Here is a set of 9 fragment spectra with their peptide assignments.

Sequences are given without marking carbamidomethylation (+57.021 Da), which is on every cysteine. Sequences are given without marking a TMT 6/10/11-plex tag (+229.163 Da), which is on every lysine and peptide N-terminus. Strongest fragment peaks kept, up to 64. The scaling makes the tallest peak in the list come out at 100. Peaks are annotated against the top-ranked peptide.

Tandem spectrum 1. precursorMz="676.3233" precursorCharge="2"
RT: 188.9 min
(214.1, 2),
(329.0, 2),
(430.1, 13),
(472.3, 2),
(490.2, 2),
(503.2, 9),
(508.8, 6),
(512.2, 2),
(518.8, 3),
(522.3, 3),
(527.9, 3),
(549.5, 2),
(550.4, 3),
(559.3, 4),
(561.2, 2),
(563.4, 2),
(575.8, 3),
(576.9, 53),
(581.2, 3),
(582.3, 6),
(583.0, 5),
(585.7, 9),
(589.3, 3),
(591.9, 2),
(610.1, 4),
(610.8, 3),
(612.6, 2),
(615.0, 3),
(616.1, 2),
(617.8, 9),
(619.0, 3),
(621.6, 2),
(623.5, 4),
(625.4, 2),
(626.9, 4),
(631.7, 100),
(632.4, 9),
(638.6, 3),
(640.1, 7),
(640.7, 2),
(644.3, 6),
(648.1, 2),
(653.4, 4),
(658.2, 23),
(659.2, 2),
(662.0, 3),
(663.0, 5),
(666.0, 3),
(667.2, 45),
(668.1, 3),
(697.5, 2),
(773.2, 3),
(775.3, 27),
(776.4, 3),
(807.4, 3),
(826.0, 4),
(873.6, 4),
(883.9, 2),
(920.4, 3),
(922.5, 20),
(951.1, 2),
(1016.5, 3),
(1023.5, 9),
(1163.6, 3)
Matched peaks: [(329.0, "y2"), (430.1, "y3"), (773.2, "y6"), (522.3, "b2"), (775.3, "b5"), (922.5, "b6"), (1023.5, "b7"), (559.3, "y4-H2O"), (561.2, "b3-H2O"), (658.2, "y5-H2O or b4-H2O"), (667.2, "p-H2O++"), (776.4, "b5 isotope")]
Putative peptide: EYGPVFTM[Oxidation]Y (98%)
Share of listed intensity explained: 32%

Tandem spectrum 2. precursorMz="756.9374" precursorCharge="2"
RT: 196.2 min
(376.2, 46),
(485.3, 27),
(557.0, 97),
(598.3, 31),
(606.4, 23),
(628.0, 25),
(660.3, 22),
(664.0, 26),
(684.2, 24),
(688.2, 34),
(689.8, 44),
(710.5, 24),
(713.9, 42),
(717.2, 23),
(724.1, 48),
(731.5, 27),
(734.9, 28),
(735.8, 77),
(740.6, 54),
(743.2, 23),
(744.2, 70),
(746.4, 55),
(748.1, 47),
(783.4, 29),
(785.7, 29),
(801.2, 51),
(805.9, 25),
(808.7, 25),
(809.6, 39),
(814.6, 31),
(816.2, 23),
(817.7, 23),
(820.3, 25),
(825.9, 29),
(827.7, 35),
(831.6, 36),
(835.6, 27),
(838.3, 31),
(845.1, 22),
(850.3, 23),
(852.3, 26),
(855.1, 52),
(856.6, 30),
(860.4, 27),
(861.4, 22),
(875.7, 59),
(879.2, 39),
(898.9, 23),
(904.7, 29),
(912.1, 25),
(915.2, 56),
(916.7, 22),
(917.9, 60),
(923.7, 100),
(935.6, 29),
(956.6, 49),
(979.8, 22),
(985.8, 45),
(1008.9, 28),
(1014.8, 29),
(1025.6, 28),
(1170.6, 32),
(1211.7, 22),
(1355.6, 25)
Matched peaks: [(743.2, "y6"), (814.6, "y7"), (915.2, "y8"), (1170.6, "y11"), (485.3, "b3"), (598.3, "b4"), (956.6, "b8"), (1211.7, "b10"), (606.4, "b10++"), (557.0, "y4 or b9++"), (748.1, "p-H2O++")]
Putative peptide: LAALTAADRVPW (98%)
Share of listed intensity explained: 19%

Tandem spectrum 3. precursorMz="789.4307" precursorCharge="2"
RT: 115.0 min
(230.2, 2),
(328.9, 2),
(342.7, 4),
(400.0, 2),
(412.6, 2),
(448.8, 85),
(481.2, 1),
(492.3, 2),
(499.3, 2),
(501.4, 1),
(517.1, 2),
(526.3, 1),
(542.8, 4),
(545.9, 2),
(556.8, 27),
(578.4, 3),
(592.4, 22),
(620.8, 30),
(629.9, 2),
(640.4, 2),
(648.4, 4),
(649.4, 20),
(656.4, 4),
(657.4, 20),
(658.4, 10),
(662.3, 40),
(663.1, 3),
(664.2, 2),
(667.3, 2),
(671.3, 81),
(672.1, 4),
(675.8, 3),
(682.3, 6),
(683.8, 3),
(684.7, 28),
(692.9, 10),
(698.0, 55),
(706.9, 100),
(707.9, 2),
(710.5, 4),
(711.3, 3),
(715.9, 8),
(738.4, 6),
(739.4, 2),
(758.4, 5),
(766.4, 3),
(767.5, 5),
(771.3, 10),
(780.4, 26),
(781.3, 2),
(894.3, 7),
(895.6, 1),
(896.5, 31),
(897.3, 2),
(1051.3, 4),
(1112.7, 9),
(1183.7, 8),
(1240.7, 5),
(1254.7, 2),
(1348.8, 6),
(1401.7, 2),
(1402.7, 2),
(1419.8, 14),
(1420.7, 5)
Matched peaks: [(682.3, "y7"), (894.3, "y9"), (896.5, "b4"), (492.3, "b5++"), (1112.7, "b6"), (556.8, "b6++"), (1183.7, "b7"), (592.4, "b7++"), (1240.7, "b8"), (620.8, "b8++"), (671.3, "b9++"), (706.9, "b10++"), (662.3, "b9-H2O++"), (698.0, "b10-H2O++"), (656.4, "a2"), (780.4, "p-H2O++")]
Putative peptide: PKPDSEAGTAF (99%)
Share of listed intensity explained: 59%

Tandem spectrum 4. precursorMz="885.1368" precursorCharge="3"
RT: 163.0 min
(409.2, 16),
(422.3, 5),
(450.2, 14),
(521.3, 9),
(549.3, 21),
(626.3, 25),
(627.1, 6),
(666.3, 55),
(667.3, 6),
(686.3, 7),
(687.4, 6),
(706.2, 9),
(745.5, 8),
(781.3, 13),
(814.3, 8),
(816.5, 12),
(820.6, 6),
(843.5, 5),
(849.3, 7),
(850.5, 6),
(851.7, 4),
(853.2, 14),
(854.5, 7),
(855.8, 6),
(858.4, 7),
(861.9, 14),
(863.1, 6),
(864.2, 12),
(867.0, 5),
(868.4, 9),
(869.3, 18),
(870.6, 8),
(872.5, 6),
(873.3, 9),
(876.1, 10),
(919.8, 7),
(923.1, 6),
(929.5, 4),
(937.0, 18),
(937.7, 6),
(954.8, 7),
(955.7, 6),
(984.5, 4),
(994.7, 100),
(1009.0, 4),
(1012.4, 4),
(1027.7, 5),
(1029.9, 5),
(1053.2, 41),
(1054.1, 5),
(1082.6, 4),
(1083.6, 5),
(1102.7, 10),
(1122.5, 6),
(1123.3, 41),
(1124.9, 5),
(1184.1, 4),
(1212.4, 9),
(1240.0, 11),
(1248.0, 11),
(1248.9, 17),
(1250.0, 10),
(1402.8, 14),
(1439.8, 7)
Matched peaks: [(409.2, "y3"), (666.3, "y6"), (781.3, "y7"), (626.3, "y9++"), (814.3, "y12++"), (919.8, "y14++"), (1053.2, "y17++"), (1102.7, "y18++"), (1184.1, "y19++"), (450.2, "b2"), (549.3, "b3"), (745.5, "b5"), (816.5, "b6"), (1402.8, "b11"), (937.0, "b13++"), (994.7, "b14++"), (1123.3, "b17++"), (1240.0, "b19++"), (861.9, "y13-H2O++"), (422.3, "a2"), (521.3, "a3"), (667.3, "y6 isotope")]
Putative peptide: GYVPVAPICTDKIN[Deamidated]AADYAR (99%)
Share of listed intensity explained: 60%

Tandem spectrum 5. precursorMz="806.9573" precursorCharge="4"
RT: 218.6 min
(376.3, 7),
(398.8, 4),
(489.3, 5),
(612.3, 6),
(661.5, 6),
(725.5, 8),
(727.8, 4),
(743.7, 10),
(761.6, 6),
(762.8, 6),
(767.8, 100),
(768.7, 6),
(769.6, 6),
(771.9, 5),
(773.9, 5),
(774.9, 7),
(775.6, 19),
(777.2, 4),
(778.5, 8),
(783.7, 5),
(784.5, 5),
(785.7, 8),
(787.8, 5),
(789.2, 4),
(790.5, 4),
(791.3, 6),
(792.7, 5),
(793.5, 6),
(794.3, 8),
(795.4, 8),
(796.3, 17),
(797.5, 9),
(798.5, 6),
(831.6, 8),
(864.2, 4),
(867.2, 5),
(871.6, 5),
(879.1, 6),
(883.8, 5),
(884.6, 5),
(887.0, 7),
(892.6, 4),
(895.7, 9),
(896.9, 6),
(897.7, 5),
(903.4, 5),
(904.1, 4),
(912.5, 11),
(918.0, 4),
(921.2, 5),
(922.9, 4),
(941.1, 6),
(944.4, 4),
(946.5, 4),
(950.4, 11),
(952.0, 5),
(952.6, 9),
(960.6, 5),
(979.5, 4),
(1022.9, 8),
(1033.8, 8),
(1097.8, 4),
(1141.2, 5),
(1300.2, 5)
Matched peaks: [(376.3, "y1"), (489.3, "y2"), (884.6, "y5"), (831.6, "y9++"), (895.7, "y10++"), (1033.8, "y12++"), (1097.8, "y13++"), (1141.2, "y14++"), (612.3, "b4"), (725.5, "b5"), (796.3, "b6"), (960.6, "b13++"), (912.5, "b19+++"), (950.4, "b20+++"), (778.5, "b6-H2O"), (797.5, "b6 isotope")]
Putative peptide: GLVLIAFSQYLQKCPYEEHIK isolated at M+1 (99%)
Share of listed intensity explained: 25%

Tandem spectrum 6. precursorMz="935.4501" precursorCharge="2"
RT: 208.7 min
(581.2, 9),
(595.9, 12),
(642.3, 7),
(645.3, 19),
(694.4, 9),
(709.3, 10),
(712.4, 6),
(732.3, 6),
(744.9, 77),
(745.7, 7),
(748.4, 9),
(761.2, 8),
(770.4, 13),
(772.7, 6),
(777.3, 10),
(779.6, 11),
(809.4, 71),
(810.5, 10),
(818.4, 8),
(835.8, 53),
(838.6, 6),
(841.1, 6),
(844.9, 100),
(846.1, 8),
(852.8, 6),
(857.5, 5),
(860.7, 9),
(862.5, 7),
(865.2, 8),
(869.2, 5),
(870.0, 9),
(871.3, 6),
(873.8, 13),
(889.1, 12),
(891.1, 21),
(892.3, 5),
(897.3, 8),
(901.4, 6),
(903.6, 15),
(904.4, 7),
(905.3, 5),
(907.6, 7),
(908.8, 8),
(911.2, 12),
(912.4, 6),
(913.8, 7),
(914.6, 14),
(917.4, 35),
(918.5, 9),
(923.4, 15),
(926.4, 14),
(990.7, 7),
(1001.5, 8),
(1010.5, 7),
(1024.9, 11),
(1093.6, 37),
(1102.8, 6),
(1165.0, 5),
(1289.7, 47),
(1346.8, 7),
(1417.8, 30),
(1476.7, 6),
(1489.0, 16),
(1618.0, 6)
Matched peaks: [(581.2, "y5"), (748.4, "b4"), (1093.6, "b7"), (1289.7, "b9"), (1417.8, "b10"), (1618.0, "b12"), (1346.8, "y12-H2O"), (926.4, "p-H2O++")]
Putative peptide: LYLEDDDPVQAEAY (99%)
Share of listed intensity explained: 17%

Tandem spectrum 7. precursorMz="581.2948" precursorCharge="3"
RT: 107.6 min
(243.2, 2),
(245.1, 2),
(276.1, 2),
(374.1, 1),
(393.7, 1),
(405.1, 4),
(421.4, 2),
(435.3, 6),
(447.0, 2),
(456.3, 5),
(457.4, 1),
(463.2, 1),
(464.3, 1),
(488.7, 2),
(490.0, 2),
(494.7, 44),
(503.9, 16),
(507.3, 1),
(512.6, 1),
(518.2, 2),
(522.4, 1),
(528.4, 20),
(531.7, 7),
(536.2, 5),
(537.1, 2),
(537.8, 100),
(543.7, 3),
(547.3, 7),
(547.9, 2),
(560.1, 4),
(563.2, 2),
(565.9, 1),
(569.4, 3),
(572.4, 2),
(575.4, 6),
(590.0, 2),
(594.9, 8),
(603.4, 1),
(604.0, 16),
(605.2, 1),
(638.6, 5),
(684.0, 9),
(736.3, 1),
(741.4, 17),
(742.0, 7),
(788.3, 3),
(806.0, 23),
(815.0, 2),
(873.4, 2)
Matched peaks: [(536.2, "y4"), (435.3, "b6++"), (503.9, "b7++"), (547.3, "b8++"), (604.0, "b9++"), (684.0, "b10++"), (741.4, "b11++"), (806.0, "b12++"), (537.8, "b12+++"), (243.2, "y2-H2O"), (518.2, "y4-H2O"), (569.4, "b3-NH3"), (594.9, "b9-H2O++"), (494.7, "b11+++ or b7-H2O++"), (575.4, "p-H2O+++"), (537.1, "y4 isotope")]
Putative peptide: ARESPVHSICDEL (99%)
Share of listed intensity explained: 74%

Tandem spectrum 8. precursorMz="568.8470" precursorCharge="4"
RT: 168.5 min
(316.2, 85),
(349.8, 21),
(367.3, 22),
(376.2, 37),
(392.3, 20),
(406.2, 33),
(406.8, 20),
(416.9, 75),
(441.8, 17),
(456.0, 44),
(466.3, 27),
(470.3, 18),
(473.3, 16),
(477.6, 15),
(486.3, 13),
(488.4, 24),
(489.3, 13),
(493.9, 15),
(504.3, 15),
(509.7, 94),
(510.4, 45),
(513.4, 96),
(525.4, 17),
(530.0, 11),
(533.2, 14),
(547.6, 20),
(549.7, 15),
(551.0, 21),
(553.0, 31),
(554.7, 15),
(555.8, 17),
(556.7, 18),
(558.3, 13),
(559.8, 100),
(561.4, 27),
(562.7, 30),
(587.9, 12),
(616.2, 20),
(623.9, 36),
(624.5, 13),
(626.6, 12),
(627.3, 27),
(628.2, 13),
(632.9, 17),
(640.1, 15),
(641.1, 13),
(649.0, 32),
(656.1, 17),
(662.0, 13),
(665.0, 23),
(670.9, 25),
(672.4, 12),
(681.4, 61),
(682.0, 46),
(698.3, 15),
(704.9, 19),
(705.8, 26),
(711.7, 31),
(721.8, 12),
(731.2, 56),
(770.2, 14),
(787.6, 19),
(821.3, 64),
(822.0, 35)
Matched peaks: [(376.2, "y1"), (623.9, "y7++"), (681.4, "y8++"), (731.2, "y9++"), (787.6, "y10++"), (698.3, "b4"), (349.8, "b4++"), (406.2, "b5++"), (456.0, "b6++"), (513.4, "b7++"), (627.3, "b9++"), (670.9, "b10++"), (770.2, "b12++")]
Putative peptide: LHSMIVDLDSVVKK isolated at M+1 (99%)
Share of listed intensity explained: 27%

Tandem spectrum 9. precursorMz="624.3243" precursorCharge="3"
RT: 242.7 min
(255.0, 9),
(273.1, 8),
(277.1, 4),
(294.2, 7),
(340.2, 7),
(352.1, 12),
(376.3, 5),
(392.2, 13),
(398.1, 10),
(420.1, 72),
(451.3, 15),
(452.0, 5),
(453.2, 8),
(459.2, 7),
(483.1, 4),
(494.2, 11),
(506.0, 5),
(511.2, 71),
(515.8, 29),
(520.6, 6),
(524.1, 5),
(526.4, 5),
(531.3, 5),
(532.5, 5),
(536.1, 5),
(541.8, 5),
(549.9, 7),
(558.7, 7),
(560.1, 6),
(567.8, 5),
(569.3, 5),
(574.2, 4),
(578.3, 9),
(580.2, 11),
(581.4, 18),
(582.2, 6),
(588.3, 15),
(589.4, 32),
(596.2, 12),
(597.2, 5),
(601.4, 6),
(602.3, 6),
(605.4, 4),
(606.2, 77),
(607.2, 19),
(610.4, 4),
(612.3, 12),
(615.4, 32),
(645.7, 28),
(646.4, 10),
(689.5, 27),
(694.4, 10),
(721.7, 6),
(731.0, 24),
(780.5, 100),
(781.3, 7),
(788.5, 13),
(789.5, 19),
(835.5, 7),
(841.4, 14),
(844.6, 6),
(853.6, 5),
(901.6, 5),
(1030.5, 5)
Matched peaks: [(294.2, "y2"), (494.2, "y4"), (581.4, "y5"), (694.4, "y6"), (841.4, "y7"), (531.3, "b3"), (788.5, "b6"), (901.6, "b7"), (451.3, "b7++"), (1030.5, "b8"), (515.8, "b8++"), (589.4, "b9++"), (645.7, "b10++"), (689.5, "b11++"), (789.5, "b13++"), (853.6, "b14++"), (277.1, "y2-NH3"), (580.2, "b9-H2O++"), (731.0, "b12-H2O++"), (780.5, "b13-H2O++"), (273.1, "a1")]
Putative peptide: AETEAGLEFISTVQF (90%)
Share of listed intensity explained: 42%

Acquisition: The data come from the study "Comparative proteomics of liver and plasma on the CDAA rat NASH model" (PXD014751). Organism: Rattus norvegicus. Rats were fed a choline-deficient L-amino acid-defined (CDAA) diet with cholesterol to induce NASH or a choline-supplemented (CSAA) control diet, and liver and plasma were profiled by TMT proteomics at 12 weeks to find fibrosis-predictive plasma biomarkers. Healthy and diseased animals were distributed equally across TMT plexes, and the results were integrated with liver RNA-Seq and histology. The sample: strain: Han Wistar (RjHan:WI); time: 12 weeks on diet; diet: CDAA and CSAA animals mixed in one TMT plex. Digestion was done with trypsin. Mass spectrometer: Orbitrap Fusion Lumos. Fragmentation method: CID. Low-resolution MS/MS; allow 0.5 m/z on fragment masses.